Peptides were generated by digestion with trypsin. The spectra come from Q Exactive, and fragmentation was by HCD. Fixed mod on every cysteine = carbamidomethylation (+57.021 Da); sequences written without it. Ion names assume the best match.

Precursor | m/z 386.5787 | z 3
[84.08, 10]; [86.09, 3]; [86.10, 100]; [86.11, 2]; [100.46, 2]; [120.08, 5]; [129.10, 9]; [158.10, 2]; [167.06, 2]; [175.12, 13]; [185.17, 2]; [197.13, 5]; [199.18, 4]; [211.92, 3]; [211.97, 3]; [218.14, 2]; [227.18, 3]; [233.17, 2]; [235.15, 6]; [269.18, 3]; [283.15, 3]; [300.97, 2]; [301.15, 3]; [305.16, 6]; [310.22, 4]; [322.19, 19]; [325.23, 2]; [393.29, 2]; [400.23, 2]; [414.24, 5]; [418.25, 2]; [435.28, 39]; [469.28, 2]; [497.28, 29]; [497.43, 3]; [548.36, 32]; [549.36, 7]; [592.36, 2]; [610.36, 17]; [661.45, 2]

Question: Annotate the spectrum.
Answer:
y1 +R 175.12
y2 +F 322.19
y3 +L 435.28
y3^2 218.14
y4 +L 548.36
y5 +I 661.45
b3 +DGK 301.15
b5 +PV 497.28
b6 +I 610.36
y1-NH3 158.10
y2-NH3 305.16
y3-NH3 418.25
b3-H2O 283.15
b6-H2O 592.36
a5 469.28
internal PV 197.13
internal PVI 310.22
internal KPV 325.23
imm K-NH3 84.08
imm L/I 86.10
imm F 120.08

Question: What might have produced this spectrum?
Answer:
1. DGKPVILLFR (prob. 99%)

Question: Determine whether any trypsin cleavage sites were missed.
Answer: It has none.